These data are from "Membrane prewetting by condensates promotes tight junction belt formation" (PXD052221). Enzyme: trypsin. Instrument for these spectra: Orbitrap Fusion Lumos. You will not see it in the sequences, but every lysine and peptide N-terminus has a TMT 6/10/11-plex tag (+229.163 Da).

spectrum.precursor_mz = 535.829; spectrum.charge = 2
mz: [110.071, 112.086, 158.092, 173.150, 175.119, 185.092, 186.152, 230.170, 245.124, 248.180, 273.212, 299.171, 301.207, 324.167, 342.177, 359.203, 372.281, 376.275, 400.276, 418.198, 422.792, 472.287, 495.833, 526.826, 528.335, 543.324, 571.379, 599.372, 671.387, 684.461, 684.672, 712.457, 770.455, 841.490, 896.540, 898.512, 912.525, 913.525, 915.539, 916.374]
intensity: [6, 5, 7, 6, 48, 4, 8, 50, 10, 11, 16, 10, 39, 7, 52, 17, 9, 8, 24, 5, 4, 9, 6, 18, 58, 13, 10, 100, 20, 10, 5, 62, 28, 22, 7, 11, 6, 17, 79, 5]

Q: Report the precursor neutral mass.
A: 1069.643 Da, from (m/z − 1.00728) × 2.

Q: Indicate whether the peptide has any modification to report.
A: No, nothing to report.

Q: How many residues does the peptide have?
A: The peptide has 8 residues.

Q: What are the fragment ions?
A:
112.086 → imm R-NH3
158.092 → y1-NH3
175.119 → y1
185.092 → int(PS)
230.170 → intact tag
245.124 → y2-NH3
273.212 → a1
299.171 → int(VQA)
301.207 → b1
342.177 → y3-NH3
359.203 → y3
372.281 → a2
400.276 → b2
472.287 → y4
526.826 → p-H2O²⁺
528.335 → b3
543.324 → y5
571.379 → a4
599.372 → b4
671.387 → y6
684.461 → a5
712.457 → b5
770.455 → y7
896.540 → b7

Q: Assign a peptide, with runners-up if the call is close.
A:
1) AVQALPSR, very strong, 99%

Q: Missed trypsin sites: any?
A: Zero.

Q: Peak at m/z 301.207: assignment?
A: Assignment for m/z 301.207: b1, i.e. the first residue (A), charge 1+.

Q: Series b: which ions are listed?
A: b1, b2, b3, b4, b5 and b7.

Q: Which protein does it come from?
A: Syntaxin-16 (STX16, A0A8C0T098), residues 371 to 378.